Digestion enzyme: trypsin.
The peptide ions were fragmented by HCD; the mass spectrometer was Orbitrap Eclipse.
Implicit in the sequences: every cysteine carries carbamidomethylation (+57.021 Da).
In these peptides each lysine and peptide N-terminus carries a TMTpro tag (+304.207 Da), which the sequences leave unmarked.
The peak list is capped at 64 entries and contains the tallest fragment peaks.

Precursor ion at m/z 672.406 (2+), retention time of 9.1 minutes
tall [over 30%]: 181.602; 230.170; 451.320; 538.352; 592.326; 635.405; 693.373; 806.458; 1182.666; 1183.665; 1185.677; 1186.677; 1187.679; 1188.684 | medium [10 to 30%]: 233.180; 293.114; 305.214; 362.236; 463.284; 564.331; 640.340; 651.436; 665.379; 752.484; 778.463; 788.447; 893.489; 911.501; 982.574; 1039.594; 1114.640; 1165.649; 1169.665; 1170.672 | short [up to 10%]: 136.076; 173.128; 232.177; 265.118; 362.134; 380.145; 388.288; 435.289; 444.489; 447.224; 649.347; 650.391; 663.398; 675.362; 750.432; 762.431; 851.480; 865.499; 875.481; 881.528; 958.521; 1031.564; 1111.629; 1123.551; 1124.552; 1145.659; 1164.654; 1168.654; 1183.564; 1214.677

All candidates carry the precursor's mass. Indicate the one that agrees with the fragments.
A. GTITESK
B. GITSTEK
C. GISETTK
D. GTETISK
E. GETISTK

D
b and y ions that find a matching peak: 8 for A, 5 for B, 4 for C, 12 for D and 6 for E.

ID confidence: 0.99
Peak identities: 305.214 whole tag, 362.236 b1+, 435.289 a2+, 451.320 y1+, 463.284 b2+, 538.352 y2+, 564.331 a3+, 592.326 b3+, 651.436 y3+, 663.398 p-H2O++, 665.379 a4+, 675.362 b4-H2O+, 693.373 b4+, 752.484 y4+, 778.463 a5+, 788.447 b5-H2O+, 806.458 b5+, 865.499 a6+, 875.481 b6-H2O+, 881.528 y5+, 893.489 b6+, 982.574 y6+